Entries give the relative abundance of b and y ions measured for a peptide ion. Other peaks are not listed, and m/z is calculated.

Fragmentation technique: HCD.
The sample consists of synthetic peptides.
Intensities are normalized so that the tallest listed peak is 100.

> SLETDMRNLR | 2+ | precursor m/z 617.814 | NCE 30
175.119: 28 "y1"
201.123: 24 "b2"
288.203: 6 "y2"
330.166: 5 "b3"
345.197: 100 "y5^2+"
402.246: 5 "y3"
402.711: 3 "y6^2+"
453.235: 28 "y7^2+"
517.756: 5 "y8^2+"
574.298: 5 "y9^2+"
689.388: 3 "y5"
833.382: 3 "b7"
905.462: 2 "y7"
947.425: 6 "b8"
1034.505: 2 "y8"
1060.509: 14 "b9"

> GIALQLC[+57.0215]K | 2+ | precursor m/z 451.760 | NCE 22
147.113: 6 "y1"
171.113: 38 "b2"
242.150: 23 "b3"
274.647: 1 "y4^2+"
307.143: 7 "y2"
331.189: 3 "y5^2+"
355.234: 4 "b4"
366.707: 18 "y6^2+"
420.228: 11 "y3"
423.249: 2 "y7^2+"
483.293: 2 "b5"
548.286: 26 "y4"
596.377: 1 "b6"
661.370: 29 "y5"
732.407: 100 "y6"
756.407: 2 "b7"

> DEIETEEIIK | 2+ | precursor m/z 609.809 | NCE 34
147.113: 13 "y1"
245.077: 100 "b2"
260.197: 16 "y2"
358.161: 9 "b3"
373.281: 10 "y3"
431.232: 1 "y7^2+"
487.203: 2 "b4"
487.774: 1 "y8^2+"
502.324: 10 "y4"
588.251: 1 "b5"
631.366: 9 "y5"
732.414: 39 "y6"
846.336: 1 "b7"
861.456: 52 "y7"
974.540: 23 "y8"

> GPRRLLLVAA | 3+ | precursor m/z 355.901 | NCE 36
161.092: 30 "y2"
234.146: 42 "b4^2+"
290.688: 32 "b5^2+"
347.230: 100 "b6^2+"
403.772: 81 "b7^2+"
453.306: 23 "b8^2+"
467.284: 5 "b4"
693.452: 18 "b6"
806.536: 21 "b7"

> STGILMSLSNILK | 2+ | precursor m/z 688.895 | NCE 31
147.113: 36 "y1"
189.087: 13 "b2"
246.108: 35 "b3"
260.197: 18 "y2"
359.193: 39 "b4"
472.277: 9 "b5"
487.324: 7 "y4"
574.356: 21 "y5"
687.440: 17 "y6"
774.472: 61 "y7"
905.512: 85 "y8"
1018.597: 100 "y9"
1188.702: 18 "y11"

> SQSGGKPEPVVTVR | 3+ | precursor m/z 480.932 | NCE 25
175.119: 1 "y1"
216.098: 25 "b2"
237.655: 1 "y4^2+"
274.187: 1 "y2"
303.130: 2 "b3"
335.716: 6 "y6^2+"
375.235: 4 "y3"
386.185: 1 "b8^2+"
434.712: 1 "b9^2+"
448.764: 2 "y8^2+"
474.303: 11 "y4"
484.246: 1 "b10^2+"
512.811: 1 "y9^2+"
541.322: 1 "y10^2+"
545.268: 1 "b6"
569.833: 14 "y11^2+"
573.372: 2 "y5"
584.304: 1 "b12^2+"
613.349: 100 "y12^2+"
670.425: 8 "y6"
677.378: 1 "y13^2+"
771.363: 1 "b8"
799.467: 1 "y7"
896.520: 21 "y8"
967.484: 1 "b10"

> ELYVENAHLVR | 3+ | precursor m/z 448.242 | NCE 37
175.119: 80 "y1"
243.134: 13 "b2"
262.669: 59 "y4^2+"
274.187: 54 "y2"
298.187: 26 "y5^2+"
355.209: 26 "y6^2+"
387.271: 100 "y3"
419.730: 29 "y7^2+"
469.264: 21 "y8^2+"
524.330: 89 "y4"
550.796: 1 "y9^2+"
595.367: 61 "y5"
709.410: 85 "y6"
838.453: 95 "y7"
937.521: 16 "y8"